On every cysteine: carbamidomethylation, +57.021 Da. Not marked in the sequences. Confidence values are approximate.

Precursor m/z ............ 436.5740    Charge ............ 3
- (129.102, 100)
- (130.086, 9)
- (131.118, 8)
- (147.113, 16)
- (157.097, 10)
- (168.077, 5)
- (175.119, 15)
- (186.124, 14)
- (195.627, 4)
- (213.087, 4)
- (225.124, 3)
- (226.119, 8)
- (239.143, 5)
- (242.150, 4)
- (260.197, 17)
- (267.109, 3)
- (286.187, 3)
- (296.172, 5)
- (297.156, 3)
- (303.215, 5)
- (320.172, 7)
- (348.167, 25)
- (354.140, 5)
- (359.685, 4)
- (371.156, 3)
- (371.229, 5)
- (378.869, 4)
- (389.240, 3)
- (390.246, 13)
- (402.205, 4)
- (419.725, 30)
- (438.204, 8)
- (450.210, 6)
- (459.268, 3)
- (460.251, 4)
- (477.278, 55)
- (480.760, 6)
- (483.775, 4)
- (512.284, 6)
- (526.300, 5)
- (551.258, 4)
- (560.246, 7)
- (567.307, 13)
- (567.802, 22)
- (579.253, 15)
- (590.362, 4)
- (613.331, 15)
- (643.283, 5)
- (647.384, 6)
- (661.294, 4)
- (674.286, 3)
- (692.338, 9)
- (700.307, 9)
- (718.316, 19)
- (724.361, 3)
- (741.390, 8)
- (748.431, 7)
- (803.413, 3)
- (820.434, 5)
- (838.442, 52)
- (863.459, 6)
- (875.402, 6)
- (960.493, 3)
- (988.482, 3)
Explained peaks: {"y(1) +K": 147.113, "y(2) +L": 260.197, "y(3) +E": 389.240, "y(4) +H": 526.300, "y(5) +S": 613.331, "y(6) +Q": 741.390, "y(7) +P": 838.442, "y(7)(2+)": 419.725, "y(8)(2+) +K": 483.775, "y(9)(2+) +G": 512.284, "b(1) +(carb)-L": 157.097, "y(1)-17": 130.086, "y(3)-18": 371.229, "y(6)-17": 724.361, "y(7)-18": 820.434, "y(10)-18(2+)": 567.307, "y(10)-17(2+)": 567.802, "a(1)": 129.102, "int(GK)": 186.124, "int(PQ)": 226.119, "int(HE)": 267.109, "int(SHE)": 354.140, "int(PQSH)": 450.210, "int(PQSHE)": 579.253, "int(PQSHEL)": 692.338}
Assignment: (carb)-LQGKPQSHELK (0.99)
Calculated monoisotopic mass: 1306.6993 Da; Taxon: Homo sapiens; Neutral mass: 1306.700 Da; Residues the ladder does not order: none

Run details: Sample source (organism): Homo sapiens. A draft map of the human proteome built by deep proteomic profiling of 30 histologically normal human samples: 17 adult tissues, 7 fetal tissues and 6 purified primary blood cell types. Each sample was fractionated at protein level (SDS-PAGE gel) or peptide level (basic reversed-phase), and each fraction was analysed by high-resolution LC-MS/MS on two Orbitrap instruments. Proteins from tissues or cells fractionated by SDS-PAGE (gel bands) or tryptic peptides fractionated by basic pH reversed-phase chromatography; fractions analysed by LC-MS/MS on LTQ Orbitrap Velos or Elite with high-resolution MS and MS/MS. The sample: clinical group: histologically normal; time: adult; material: CD4+ T cells; extract: basic reversed-phase peptide fractionation; method: basic reversed-phase fractionation, LTQ Orbitrap Elite; fraction: 23. Enzymatic digestion was performed using trypsin. Precursors were fragmented using HCD.